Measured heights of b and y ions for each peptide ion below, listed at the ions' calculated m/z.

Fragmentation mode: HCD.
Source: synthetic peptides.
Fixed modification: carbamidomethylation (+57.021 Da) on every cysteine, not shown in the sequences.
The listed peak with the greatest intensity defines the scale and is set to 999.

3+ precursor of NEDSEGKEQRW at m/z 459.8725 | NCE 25
peak 205.10 13 y1
peak 244.09 111 b2
peak 359.12 18 b3
peak 361.20 25 y2
peak 373.70 26 y5++
peak 402.21 485 y6++
peak 446.15 7 b4
peak 466.73 138 y7++
peak 489.26 70 y3
peak 510.25 503 y8++
peak 567.76 999 y9++
peak 618.30 130 y4
peak 632.28 318 y10++
peak 746.39 10 y5
peak 803.42 40 y6
peak 932.46 6 y7

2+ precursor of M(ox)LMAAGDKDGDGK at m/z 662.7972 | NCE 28
peak 147.11 118 y1
peak 204.13 586 y2
peak 261.13 951 b2
peak 376.18 268 y4
peak 392.17 891 b3
peak 463.20 240 b4
peak 491.21 171 y5
peak 532.74 543 y11++
peak 534.24 95 b5
peak 589.74 150 b12++
peak 619.30 218 y6
peak 706.29 62 b7
peak 734.33 69 y7
peak 791.35 614 y8
peak 862.39 747 y9
peak 933.43 993 y10
peak 949.41 147 b9
peak 1064.47 999 y11
peak 1121.46 281 b11
peak 1178.48 110 b12

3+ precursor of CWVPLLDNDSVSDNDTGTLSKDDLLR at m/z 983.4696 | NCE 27
peak 175.12 64 y1
peak 347.12 546 b2
peak 401.29 50 y3
peak 446.19 349 b3
peak 516.31 58 y4
peak 543.24 43 b4
peak 631.34 32 y5
peak 656.32 162 b5
peak 724.37 23 y13++
peak 825.40 46 y15++
peak 846.47 54 y7
peak 918.45 46 y17++
peak 1032.99 84 y19++
peak 1090.50 126 y20++
peak 1117.62 40 y10
peak 1147.04 109 y21++
peak 1203.59 59 y22++
peak 1217.05 25 b22++
peak 1218.67 47 y11
peak 1252.11 999 y23++
peak 1301.65 92 y24++
peak 1333.70 26 y12
peak 1447.74 48 y13
peak 1649.80 39 y15

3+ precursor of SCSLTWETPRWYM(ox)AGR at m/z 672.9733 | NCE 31
peak 175.12 157 y1
peak 232.14 20 y2
peak 248.07 550 b2
peak 303.18 36 y3
peak 335.10 239 b3
peak 526.76 97 y8++
peak 549.23 30 b5
peak 577.28 208 y9++
peak 641.80 261 y10++
peak 734.84 474 y11++
peak 785.37 786 y12++
peak 799.36 31 y6
peak 841.91 311 y13++
peak 885.43 999 y14++

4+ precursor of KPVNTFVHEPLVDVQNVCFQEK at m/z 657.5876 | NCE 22
peak 147.11 54 y1
peak 276.16 36 y2
peak 356.16 36 y5++
peak 404.21 34 y3
peak 405.69 64 y6++
peak 454.59 23 b12+++
peak 462.26 14 b8++
peak 462.72 69 y7++
peak 492.93 68 b13+++
peak 525.96 100 b14+++
peak 526.75 83 y8++
peak 551.28 152 y4
peak 568.64 85 b15+++
peak 576.28 27 y9++
peak 606.66 178 b16+++
peak 631.85 157 b11++
peak 639.68 154 b17+++
peak 681.38 207 b12++
peak 711.31 676 y5
peak 738.90 999 b13++
peak 788.43 512 b14++
peak 810.38 141 y6
peak 852.46 276 b15++
peak 909.48 330 b16++
peak 924.42 318 y7
peak 959.02 52 b17++
peak 1052.48 42 y8

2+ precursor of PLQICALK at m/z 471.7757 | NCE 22
peak 147.11 260 y1
peak 211.14 712 b2
peak 260.20 66 y2
peak 339.20 343 b3
peak 452.29 50 b4
peak 491.26 133 y4
peak 604.35 348 y5
peak 683.35 90 b6
peak 732.41 999 y6
peak 796.44 90 b7
peak 845.49 296 y7

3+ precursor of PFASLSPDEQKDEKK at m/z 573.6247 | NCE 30
peak 147.11 196 y1
peak 245.13 406 b2
peak 275.21 132 y2
peak 316.17 150 b3
peak 403.20 74 b4
peak 404.25 99 y3
peak 452.74 51 y7++
peak 516.28 34 b5
peak 519.28 70 y4
peak 558.78 300 y9++
peak 602.30 337 y10++
peak 603.31 63 b6
peak 647.37 62 y5
peak 658.31 58 b12++
peak 658.84 152 y11++
peak 702.35 346 y12++
peak 722.83 55 b13++
peak 737.87 999 y13++
peak 775.43 43 y6
peak 786.88 42 b14++
peak 811.41 491 y14++
peak 815.39 53 b8
peak 904.47 68 y7
peak 1019.50 41 y8
peak 1116.55 239 y9
peak 1203.59 87 y10

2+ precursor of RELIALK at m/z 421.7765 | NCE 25
peak 147.11 491 y1
peak 256.66 6 b4++
peak 260.20 162 y2
peak 286.15 6 b2
peak 292.18 43 b5++
peak 331.23 79 y3
peak 399.24 49 b3
peak 444.32 6 y4
peak 512.32 200 b4
peak 557.40 6 y5
peak 583.36 838 b5
peak 686.44 9 y6
peak 696.44 999 b6

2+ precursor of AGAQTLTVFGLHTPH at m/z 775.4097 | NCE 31
peak 129.07 136 b2
peak 156.08 999 y1
peak 200.10 983 b3
peak 253.13 682 y2
peak 328.16 355 b4
peak 354.18 224 y3
peak 404.71 11 y7++
peak 429.21 232 b5
peak 491.24 310 y4
peak 504.77 25 y9++
peak 542.29 147 b6
peak 561.31 49 y10++
peak 604.32 59 y5
peak 611.83 56 y11++
peak 643.34 171 b7
peak 649.35 15 b13++
peak 661.34 325 y6
peak 675.86 65 y12++
peak 711.38 80 y13++
peak 739.89 38 y14++
peak 742.41 32 b8
peak 808.41 533 y7
peak 889.48 68 b9
peak 907.48 289 y8
peak 946.50 15 b10
peak 1008.53 664 y9
peak 1059.58 222 b11
peak 1121.61 276 y10
peak 1196.64 44 b12
peak 1222.66 297 y11
peak 1297.69 56 b13
peak 1350.72 85 y12
peak 1394.74 14 b14

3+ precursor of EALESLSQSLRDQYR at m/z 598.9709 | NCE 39
peak 175.12 295 y1
peak 201.09 310 b2
peak 314.17 25 b3
peak 338.18 51 y2
peak 425.73 17 y6++
peak 466.24 438 y3
peak 469.25 75 y7++
peak 533.28 78 y8++
peak 576.79 358 y9++
peak 581.27 155 y4
peak 633.33 267 y10++
peak 676.85 999 y11++
peak 741.37 659 y12++
peak 797.91 261 y13++
peak 833.43 134 y14++

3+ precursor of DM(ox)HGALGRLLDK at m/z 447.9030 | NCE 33
peak 147.11 838 y1
peak 262.14 227 y2
peak 263.07 101 b2
peak 351.22 59 y6++
peak 375.22 45 y3
peak 400.13 62 b3
peak 407.76 145 y7++
peak 427.70 81 b8++
peak 443.28 106 y8++
peak 457.15 45 b4
peak 471.79 912 y9++
peak 484.24 65 b9++
peak 488.31 55 y4
peak 528.19 85 b5
peak 540.32 999 y10++
peak 598.30 136 b11++
peak 701.43 203 y6
peak 885.55 61 y8
peak 942.57 262 y9

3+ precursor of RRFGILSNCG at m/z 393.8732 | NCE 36
peak 157.11 107 b2++
peak 236.07 293 y2
peak 259.15 328 b4++
peak 315.70 665 b5++
peak 372.24 999 b6++
peak 415.75 463 b7++
peak 472.77 691 b8++
peak 630.38 137 b5

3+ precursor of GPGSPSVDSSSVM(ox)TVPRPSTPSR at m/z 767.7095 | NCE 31
peak 155.08 113 b2
peak 212.10 78 b3
peak 299.14 260 b4
peak 449.25 46 y8++
peak 715.87 59 y13++
peak 759.39 57 y14++
peak 802.91 314 y15++
peak 860.42 412 y16++
peak 897.49 45 y8
peak 909.95 171 y17++
peak 953.47 275 y18++
peak 1002.00 999 y19++
peak 1074.02 124 y21++

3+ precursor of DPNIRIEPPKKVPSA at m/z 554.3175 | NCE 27
peak 177.09 22 y2
peak 213.09 43 b2
peak 274.14 183 y3
peak 298.66 38 b5++
peak 327.13 25 b3
peak 355.20 16 b6++
peak 363.73 52 y7++
peak 373.21 14 y4
peak 412.26 999 y8++
peak 419.72 210 b7++
peak 440.21 13 b4
peak 468.25 58 b8++
peak 501.30 33 y5
peak 596.32 31 b5
peak 611.37 58 y11++
peak 629.40 30 y6
peak 644.87 44 b11++
peak 667.91 55 y12++
peak 694.41 136 b12++
peak 709.40 36 b6
peak 726.45 139 y7
peak 742.93 13 b13++
peak 823.50 128 y8
peak 838.44 348 b7